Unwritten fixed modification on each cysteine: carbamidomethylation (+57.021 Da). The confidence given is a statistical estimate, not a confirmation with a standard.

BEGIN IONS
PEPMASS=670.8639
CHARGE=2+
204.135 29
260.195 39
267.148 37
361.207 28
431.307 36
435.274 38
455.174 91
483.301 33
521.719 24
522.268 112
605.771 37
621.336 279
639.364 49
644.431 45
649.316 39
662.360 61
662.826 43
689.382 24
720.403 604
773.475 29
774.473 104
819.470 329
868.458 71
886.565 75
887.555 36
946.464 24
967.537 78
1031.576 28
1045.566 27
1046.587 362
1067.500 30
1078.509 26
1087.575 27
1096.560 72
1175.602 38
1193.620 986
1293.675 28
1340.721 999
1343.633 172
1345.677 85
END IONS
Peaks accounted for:
  260.195 y2+
  644.431 y5+
  773.475 y6+
  886.565 y7+
  1046.587 y8+
  455.174 b3+
  267.148 a2+
  1340.721 p+
Peptide call: FFCLEK(hib)GILK
How sure: very low
Measured neutral mass: 1339.713 Da

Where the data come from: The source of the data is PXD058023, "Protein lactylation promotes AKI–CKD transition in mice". In terms of species, the sample is from Mus musculus. Sample conditions: material: kidney. Peptides were generated by digestion with trypsin. Acquired on timsTOF Pro. Fragment m/z values are singly charged equivalents where a charge could be assigned, and as recorded otherwise.